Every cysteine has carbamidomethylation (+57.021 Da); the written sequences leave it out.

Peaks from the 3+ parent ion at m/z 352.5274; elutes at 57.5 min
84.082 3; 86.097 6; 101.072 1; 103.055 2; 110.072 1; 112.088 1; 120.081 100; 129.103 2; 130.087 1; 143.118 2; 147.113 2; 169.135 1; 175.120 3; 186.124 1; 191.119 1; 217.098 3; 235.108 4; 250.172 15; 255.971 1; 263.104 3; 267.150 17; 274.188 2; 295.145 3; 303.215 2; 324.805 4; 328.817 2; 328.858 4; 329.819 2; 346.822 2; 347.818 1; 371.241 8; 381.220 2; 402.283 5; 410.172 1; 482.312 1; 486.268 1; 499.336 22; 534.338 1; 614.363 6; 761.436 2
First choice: FFFDPVRK
Certainty: secure, 99%
Alternatives: nothing close
Modifications: none | Elemental formula: C53H74N12O11 | Theoretical neutral mass: 1054.5600 Da | Error: +0.3 ppm | Explained intensity: 80% | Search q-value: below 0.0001 | Protein: Lymphoid-specific helicase (HELLS, Q9NRZ9) | Taxon: Homo sapiens
Fragment assignments:
ion	m/z
K-NH3 immonium	84.082
R-NH3 immonium	112.088
F immonium	120.081
y1-H2O	129.103
y1-NH3	130.087
y1	147.113
int(FD-CO)	235.108
y4(2+)	250.172
int(FD)	263.104
a2	267.150
b2	295.145
y2	303.215
y6(2+)	381.220
y3	402.283
int(FFD)	410.172
y4-NH3	482.312
y4	499.336
y5	614.363
y6	761.436

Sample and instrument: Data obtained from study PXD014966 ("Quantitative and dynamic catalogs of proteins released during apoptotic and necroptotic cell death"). This one is from Homo sapiens. The sample: treatment: vehicle (DMSO); time: 7 h; method: label-free. Proteins were digested with trypsin. Method used for fragmentation: HCD.